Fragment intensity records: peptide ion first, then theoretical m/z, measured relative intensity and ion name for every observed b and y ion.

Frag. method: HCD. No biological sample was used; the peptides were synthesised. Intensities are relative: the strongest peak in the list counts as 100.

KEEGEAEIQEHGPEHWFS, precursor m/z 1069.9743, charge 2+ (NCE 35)
> 859.373|100 y7
> 850.879|91 b15(2+)
> 996.432|86 y8
> 773.331|82 b7
> 576.257|61 y4
> 258.145|46 b2
> 644.289|46 b6
> 782.350|46 b14(2+)
> 573.251|40 b5
> 943.919|40 b16(2+)
> 886.415|39 b8
> 802.352|35 y6
> 669.302|33 b12(2+)
> 1014.474|26 b9
> 1017.453|26 b17(2+)
> 1125.475|23 y9
> 1143.516|23 b10
> 1253.533|21 y10
> 1280.575|21 b11
> 1366.617|19 y11
> 444.209|16 b4
> 941.406|14 y16(2+)
> 1337.597|14 b12
> 439.198|11 y3

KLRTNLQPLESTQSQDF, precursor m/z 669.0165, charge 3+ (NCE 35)
> 166.086|100 y1
> 854.521|74 b7
> 281.113|57 y2
> 427.764|39 b7(2+)
> 597.354|30 b10(2+)
> 476.290|21 b8(2+)
> 532.832|21 b9(2+)
> 726.462|16 b6
> 755.423|15 b13(2+)
> 640.870|13 b11(2+)
> 363.735|11 b6(2+)
> 691.394|11 b12(2+)
> 1193.700|10 b10
> 613.378|8 b5
> 1064.657|8 b9
> 798.939|6 b14(2+)
> 242.186|4 b2
> 398.287|4 b3
> 862.968|4 b15(2+)
> 920.482|4 b16(2+)
> 496.204|3 y4
> 307.193|2 b5(2+)
> 409.172|2 y3
> 1381.780|1 b12

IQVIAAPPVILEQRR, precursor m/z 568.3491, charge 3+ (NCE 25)
> 731.449|100 y13(2+)
> 681.914|52 y12(2+)
> 625.372|32 y11(2+)
> 242.150|31 b2
> 341.218|13 b3
> 589.854|10 y10(2+)
> 554.335|7 y9(2+)
> 454.302|2 b4
> 795.478|2 y14(2+)

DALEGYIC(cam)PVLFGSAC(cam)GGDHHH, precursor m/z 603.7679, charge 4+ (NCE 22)
> 745.833|100 y14(2+)
> 647.773|51 y12(2+)
> 591.231|49 y11(2+)
> 497.558|28 y14(3+)
> 825.849|21 y15(2+)
> 517.696|20 y10(2+)
> 649.283|19 b6
> 762.367|19 b7
> 550.901|16 y15(3+)
> 300.155|14 b3
> 922.398|11 b8
> 187.071|10 b2
> 429.198|9 b4
> 588.596|7 y16(3+)
> 742.667|6 y20(3+)
> 432.184|5 y12(3+)
> 697.307|5 y13(2+)
> 704.972|5 y19(3+)
> 882.391|5 y16(2+)
> 1118.519|5 b10
> 156.077|4 y1
> 394.490|4 y11(3+)
> 430.195|3 y3
> 486.219|3 b5
> 661.958|3 y18(3+)
> 445.670|2 y8(2+)
> 489.186|2 y9(2+)
> 642.951|2 y17(3+)
> 659.264|2 y6
> 890.332|1 y8
> 992.433|1 y18(2+)
> 1034.386|1 y10

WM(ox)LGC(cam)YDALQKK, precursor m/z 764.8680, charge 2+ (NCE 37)
> 334.122|100 b2
> 1082.530|100 y9
> 1195.614|93 y10
> 587.388|69 y5
> 275.208|52 y2
> 147.113|50 y1
> 403.266|40 y3
> 516.350|40 y4
> 702.414|40 y6
> 865.478|33 y7
> 1025.508|19 y8
> 447.206|17 b3

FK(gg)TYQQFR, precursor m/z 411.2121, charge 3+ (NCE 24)
> 450.246|100 y3
> 322.187|48 y2
> 578.305|38 y4
> 175.119|21 y1
> 654.325|20 b4
> 491.261|19 b3
> 390.214|16 b2
> 741.368|9 y5
> 842.416|8 y6
> 391.695|7 b5(2+)
> 782.383|7 b5
> 542.780|6 y7(2+)
> 289.656|3 y4(2+)

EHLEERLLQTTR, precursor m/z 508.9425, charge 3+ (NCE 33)
> 629.859|100 y10(2+)
> 573.317|48 y9(2+)
> 508.796|31 y8(2+)
> 267.109|17 b2
> 505.273|8 y4
> 444.275|7 y7(2+)
> 175.119|5 y1
> 377.214|4 y3
> 380.193|4 b3
> 618.357|4 y5
> 731.441|3 y6
> 698.389|2 y11(2+)
> 276.167|1 y2

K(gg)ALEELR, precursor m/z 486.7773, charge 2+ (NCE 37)
> 659.372|100 y5
> 730.409|87 y6
> 288.203|41 y2
> 546.288|32 y4
> 175.119|22 y1
> 417.246|20 y3
> 314.182|7 b2
> 427.266|5 b3
> 556.309|1 b4

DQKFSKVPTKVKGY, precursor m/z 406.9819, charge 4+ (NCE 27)
> 396.734|100 y7(2+)
> 461.278|55 y12(3+)
> 466.266|51 y4
> 387.221|31 b10(3+)
> 367.198|28 y3
> 446.269|25 y8(2+)
> 244.093|22 b2
> 182.081|21 y1
> 417.229|20 b7(2+)
> 792.461|17 y7
> 418.580|16 y11(3+)
> 594.361|16 y5
> 553.832|12 y10(2+)
> 627.366|11 y11(2+)
> 239.103|10 y2
> 510.316|10 y9(2+)
> 233.637|8 y4(2+)
> 297.684|8 y5(2+)
> 369.557|8 y10(3+)
> 481.949|7 b13(3+)
> 503.964|7 y13(3+)
> 519.256|7 b4
> 695.409|7 y6
> 734.383|6 b6
> 367.695|4 b6(2+)
> 372.188|4 b3
> 516.280|4 b9(2+)
> 833.452|4 b7
> 465.756|3 b8(2+)
> 606.288|3 b5
> 264.825|2 y7(3+)
> 297.848|2 y8(3+)
> 340.546|2 y9(3+)
> 348.208|2 y6(2+)
> 462.942|2 b12(3+)
> 580.327|2 b10(2+)
> 891.530|2 y8
> 691.414|1 y12(2+)

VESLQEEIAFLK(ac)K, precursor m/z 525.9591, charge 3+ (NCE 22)
> 648.408|100 y5
> 577.371|75 y4
> 815.378|73 b7
> 430.302|28 y3
> 761.492|28 y6
> 686.336|16 b6
> 324.708|14 y5(2+)
> 381.250|14 y6(2+)
> 928.462|14 b8
> 229.118|12 b2
> 317.218|12 y2
> 557.293|11 b5
> 289.189|9 y4(2+)
> 999.499|8 b9
> 429.234|7 b4
> 147.113|6 y1
> 890.535|6 y7
> 574.322|4 y9(2+)
> 674.380|3 y11(2+)
> 316.150|2 b3
> 445.771|2 y7(2+)
> 1019.577|2 y8

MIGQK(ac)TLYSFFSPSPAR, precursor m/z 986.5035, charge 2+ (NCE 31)
> 1158.558|100 y10
> 1372.690|92 y12
> 995.495|87 y9
> 1271.642|55 y11
> 527.294|45 y5
> 614.326|45 y6
> 1542.766|33 b13
> 761.394|31 y7
> 908.462|29 y8
> 245.132|21 b2
> 1727.875|14 y15
> 977.512|10 b8
> 175.119|9 y1
> 302.153|9 b3
> 343.209|9 y3
> 430.212|9 b4
> 600.317|9 b5
> 701.365|7 b6